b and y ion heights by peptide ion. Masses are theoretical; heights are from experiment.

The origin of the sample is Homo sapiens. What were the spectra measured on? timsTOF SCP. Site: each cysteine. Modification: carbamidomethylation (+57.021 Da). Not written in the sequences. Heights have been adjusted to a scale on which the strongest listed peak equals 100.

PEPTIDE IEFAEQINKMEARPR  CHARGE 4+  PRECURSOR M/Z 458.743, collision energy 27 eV
243.134	43	b(2)
272.172	90	y(2)
390.202	85	b(3)
444.248	100	y(7) 2+
499.310	24	y(4)
501.269	53	y(8) 2+
557.811	100	y(9) 2+
621.840	85	y(10) 2+
628.353	55	y(5)
686.362	53	y(11) 2+
721.880	50	y(12) 2+
887.488	20	y(7)
1001.531	42	y(8)

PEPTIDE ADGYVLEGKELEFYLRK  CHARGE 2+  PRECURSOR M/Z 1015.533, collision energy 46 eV
244.093	65	b(3)
407.156	100	b(4)
506.225	48	b(5)
579.361	27	y(4)
726.430	33	y(5)
748.351	54	b(7)
1097.599	56	y(8)
1175.594	62	b(11)

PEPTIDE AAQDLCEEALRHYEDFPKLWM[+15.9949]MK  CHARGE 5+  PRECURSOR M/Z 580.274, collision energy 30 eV
271.140	63	b(3)
278.153	37	y(2)
425.189	23	y(3)
475.254	100	y(7) 2+
499.251	68	b(5)
548.788	56	y(8) 2+
611.268	63	y(4)
724.352	22	y(5)
949.500	43	y(7)
1257.589	58	b(11)

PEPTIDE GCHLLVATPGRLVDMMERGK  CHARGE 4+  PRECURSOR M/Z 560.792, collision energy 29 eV
340.681	100	b(6) 2+
355.118	37	b(3)
468.202	81	b(4)
489.278	74	y(4)
581.286	52	b(5)
620.318	85	y(5)
638.353	73	b(12) 2+
680.355	48	b(6)
694.860	45	y(12) 2+
745.384	62	y(13) 2+
751.359	44	y(6)
751.392	54	b(7)
852.440	11	b(8)
886.979	52	y(16) 2+